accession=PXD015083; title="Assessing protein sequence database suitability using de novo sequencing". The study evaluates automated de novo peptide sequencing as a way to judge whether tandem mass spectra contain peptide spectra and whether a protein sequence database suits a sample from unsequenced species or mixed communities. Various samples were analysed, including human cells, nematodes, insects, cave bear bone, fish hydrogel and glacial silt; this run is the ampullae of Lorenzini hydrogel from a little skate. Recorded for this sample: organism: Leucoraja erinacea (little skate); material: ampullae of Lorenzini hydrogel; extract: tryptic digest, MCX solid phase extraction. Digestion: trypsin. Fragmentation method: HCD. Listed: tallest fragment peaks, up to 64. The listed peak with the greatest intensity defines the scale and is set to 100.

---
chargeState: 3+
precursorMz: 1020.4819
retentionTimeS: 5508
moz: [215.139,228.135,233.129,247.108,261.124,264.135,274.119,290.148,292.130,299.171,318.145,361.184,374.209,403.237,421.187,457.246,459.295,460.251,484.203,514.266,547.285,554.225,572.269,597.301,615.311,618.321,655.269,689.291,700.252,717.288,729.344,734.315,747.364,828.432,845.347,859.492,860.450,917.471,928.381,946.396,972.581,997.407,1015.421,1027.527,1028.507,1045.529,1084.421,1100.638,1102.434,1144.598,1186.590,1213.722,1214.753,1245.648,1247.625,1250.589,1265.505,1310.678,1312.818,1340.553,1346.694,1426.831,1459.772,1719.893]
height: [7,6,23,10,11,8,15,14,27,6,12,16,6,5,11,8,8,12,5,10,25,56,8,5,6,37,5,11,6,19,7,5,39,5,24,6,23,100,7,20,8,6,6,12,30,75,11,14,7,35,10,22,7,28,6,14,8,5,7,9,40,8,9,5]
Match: [Carbamidomethyl]-FSFDYQTSSYGPYLTTVQGLEASVADR
Match probability: 75%
Lower-ranked matches: nothing close
Neutral mass: 3058.424 Da
Ions assigned: y9 = 917.471, y10 = 1045.529, b4 = 554.225, y13 = 1346.694, y7 = 747.364, y6 = 618.321, y11 = 1144.598, y10-NH3 = 1028.507, y12 = 1245.648, b2 = 292.130, y5 = 547.285, b6 = 845.347, y8 = 860.450, internal PY-CO = 233.129, b7 = 946.396, b5 = 717.288, y3 = 361.184, b2-H2O = 274.119, y2 = 290.148, y4 = 460.251, y10-H2O = 1027.527, internal YGP = 318.145, internal PY = 261.124, a5 = 689.291, b3-H2O = 421.187, y10-H2O²⁺ = 514.266, b11 = 1340.553, y14 = 1459.772, a2 = 264.135, b10-H2O = 1265.505, internal LT = 215.139, b7-H2O = 928.381, internal VQ = 228.135, b8-H2O = 1015.421, internal QGL = 299.171, internal PYL = 374.209, y16 = 1719.893